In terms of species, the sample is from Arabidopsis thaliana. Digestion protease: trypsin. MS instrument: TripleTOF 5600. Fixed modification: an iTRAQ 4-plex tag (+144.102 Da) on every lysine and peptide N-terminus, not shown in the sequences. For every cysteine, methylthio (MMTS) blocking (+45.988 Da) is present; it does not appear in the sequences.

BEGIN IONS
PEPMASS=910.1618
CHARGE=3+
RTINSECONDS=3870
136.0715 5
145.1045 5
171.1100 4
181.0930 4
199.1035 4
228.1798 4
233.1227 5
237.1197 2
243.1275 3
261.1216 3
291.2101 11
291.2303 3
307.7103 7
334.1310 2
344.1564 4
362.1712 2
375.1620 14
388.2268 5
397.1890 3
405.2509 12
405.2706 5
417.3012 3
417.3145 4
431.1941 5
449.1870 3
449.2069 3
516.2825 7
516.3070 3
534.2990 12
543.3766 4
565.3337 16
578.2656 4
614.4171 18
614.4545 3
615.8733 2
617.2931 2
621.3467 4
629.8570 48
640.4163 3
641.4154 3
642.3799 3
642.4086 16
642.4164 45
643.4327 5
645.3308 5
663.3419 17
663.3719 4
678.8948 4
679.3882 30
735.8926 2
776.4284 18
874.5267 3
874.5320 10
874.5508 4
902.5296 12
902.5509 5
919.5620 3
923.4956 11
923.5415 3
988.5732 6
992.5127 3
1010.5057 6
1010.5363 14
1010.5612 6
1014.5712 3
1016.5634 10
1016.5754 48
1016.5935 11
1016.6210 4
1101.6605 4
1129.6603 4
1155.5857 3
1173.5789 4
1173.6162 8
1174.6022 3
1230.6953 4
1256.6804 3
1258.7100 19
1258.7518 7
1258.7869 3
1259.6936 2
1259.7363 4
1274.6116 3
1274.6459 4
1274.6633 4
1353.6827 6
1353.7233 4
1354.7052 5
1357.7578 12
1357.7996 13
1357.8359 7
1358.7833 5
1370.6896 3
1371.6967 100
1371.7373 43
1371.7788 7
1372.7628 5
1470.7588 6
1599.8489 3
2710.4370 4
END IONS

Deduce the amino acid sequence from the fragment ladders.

Precursor: m/z 910.1618; charge: 3+; neutral mass: 2727.464 Da.

Series: y; read from: C-terminus; start: water plus a proton (19.018):
y1 291.2101: +272.1923 = K(+144.10)
y2 405.2509: +114.0408 = N
y3 534.2990: +129.0481 = E
y4 663.3419: +129.0429 = E
y5 776.4284: +113.0865 = L/I
y6 923.4956: +147.0672 = F
y7 1010.5363: +87.0407 = S
y9 1274.6459: +264.1096 = a gap, perhaps T + Y
y10 1371.6967: +97.0508 = P
y11 1470.7588: +99.0621 = V
Remainder from the last y ion to MH+: 1257.71 = a gap (residues unknown)

For the b series, read from the N-terminus and start from a proton (1.007):
b1 417.3012: +416.2939 = K(+144.10) with the terminal +144.10
b? 642.4164: +225.1152 = a gap, perhaps P + Q
b? 902.5296: +260.1132 = a gap, perhaps L/I + M(+15.99), or P + Y
b? 1016.5754: +114.0458 = N
b? 1129.6603: +113.0849 = L/I
b? 1258.7100: +129.0497 = E

Together the steps give K<gap 225.1152><gap 260.1132>NLEVP<gap 264.1096>SFLEENK, with each open stretch written as its mass. I and L are not distinguished.

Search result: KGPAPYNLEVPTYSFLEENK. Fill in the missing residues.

225.1152 = GPA (calculated 225.111)
260.1132 = PY (calculated 260.116)
264.1096 = TY (calculated 264.111)
Whole peptide: calculated 2727.449 Da, measured 2727.464.

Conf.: secure, 99%
Fragment annotation: 261.12 = int(PY), 291.21 = y1, 362.17 = int(PTY), 388.23 = y2-17, 405.25 = y2, 417.30 = b1, 516.28 = y3-18, 534.30 = y3, 543.38 = a3, 565.33 = b8^2+, 617.29 = int(PYNLE), 621.35 = b9-17^2+, 629.86 = b9^2+, 642.42 = b4, 645.33 = y4-18, 663.34 = y4, 679.39 = b10^2+, 735.89 = y11^2+, 776.43 = y5, 874.53 = a6, 902.53 = b6, 923.50 = y6, 992.51 = y7-18, 1010.54 = y7, 1016.58 = b7, 1101.66 = a8, 1129.66 = b8, 1155.59 = y8-18, 1173.58 = y8, 1258.71 = b9, 1274.65 = y9, 1353.68 = y10-18, 1357.76 = b10, 1371.70 = y10, 1470.76 = y11